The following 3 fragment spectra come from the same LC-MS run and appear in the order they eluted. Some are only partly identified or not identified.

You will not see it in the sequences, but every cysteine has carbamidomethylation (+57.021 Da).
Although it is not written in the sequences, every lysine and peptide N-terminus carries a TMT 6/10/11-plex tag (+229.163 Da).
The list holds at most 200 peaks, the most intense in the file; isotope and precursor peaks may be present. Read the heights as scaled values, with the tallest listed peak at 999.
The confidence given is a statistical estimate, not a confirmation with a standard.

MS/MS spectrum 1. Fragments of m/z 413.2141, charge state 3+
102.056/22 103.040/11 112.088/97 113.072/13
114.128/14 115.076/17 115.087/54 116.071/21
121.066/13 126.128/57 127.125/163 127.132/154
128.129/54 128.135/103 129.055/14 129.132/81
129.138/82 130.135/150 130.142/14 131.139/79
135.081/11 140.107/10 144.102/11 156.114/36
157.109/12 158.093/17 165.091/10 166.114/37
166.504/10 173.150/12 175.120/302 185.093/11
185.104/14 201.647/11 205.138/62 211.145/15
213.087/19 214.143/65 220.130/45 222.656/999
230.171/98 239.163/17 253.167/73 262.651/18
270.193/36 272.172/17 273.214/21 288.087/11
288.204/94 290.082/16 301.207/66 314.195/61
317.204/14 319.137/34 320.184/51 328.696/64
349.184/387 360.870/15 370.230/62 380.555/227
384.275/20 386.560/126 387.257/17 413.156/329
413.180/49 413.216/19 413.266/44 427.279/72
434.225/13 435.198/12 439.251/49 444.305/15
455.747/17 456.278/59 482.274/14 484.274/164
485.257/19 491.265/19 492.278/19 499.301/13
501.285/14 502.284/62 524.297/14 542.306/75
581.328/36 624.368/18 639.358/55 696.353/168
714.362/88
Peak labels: y1 175.120; y2++ 166.114; y3 444.305; y3++ 222.656; y5++ 328.696; b1 301.207; y1-H2O 157.109; y1-NH3 158.093; y2-NH3 314.195; y3-NH3 427.279; y3-NH3++ 214.143; y4-NH3 542.306; y5-NH3 639.358; y5-NH3++ 320.184; b2-H3PO4 370.230; b3-H3PO4 484.274; b4-H3PO4 581.328; b5-H3PO4 696.353; a1 273.214; prec-H3PO4+++ 380.555; prec+++ 413.216; int PD-CO 185.093; int PD 213.087; int LR 270.193; int PDLR 482.274; imm R-NH3 112.088; intact tag 230.171; reporter ion 126.128; reporter ion 127.125; reporter ion 127.132; reporter ion 128.129; reporter ion 128.135; reporter ion 129.132; reporter ion 129.138; reporter ion 130.135; reporter ion 130.142; reporter ion 131.139
Candidate peptides:
- AS(+79.97)NPDLRR 99%
Monoisotopic mass: 1236.6179 Da
Cleavages seen: 5 of 7

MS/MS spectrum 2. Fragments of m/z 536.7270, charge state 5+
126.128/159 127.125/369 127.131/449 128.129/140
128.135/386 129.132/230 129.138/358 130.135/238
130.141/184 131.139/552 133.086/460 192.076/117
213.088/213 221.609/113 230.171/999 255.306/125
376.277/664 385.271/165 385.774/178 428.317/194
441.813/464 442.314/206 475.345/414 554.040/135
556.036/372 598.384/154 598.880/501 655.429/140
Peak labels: -
Candidate peptides: none found

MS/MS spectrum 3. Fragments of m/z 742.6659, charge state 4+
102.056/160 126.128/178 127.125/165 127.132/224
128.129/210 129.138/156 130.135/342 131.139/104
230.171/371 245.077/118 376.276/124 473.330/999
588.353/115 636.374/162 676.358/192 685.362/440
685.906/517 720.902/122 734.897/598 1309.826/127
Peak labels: y1 376.276; y2 473.330; b3 685.362; imm E 102.056; intact tag 230.171; reporter ion 126.128; reporter ion 127.125; reporter ion 127.132; reporter ion 128.129; reporter ion 129.138; reporter ion 130.135; reporter ion 131.139
Candidate peptides:
- IVY(+79.97)YLMGKECKVNEPK 55%
- IVYY(+79.97)LMGKECKVNEPK 5%

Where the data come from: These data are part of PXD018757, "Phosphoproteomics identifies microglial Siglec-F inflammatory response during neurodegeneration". The sample was sourced from Mus musculus. Enzyme: trypsin. MS2 fragmentation method: HCD.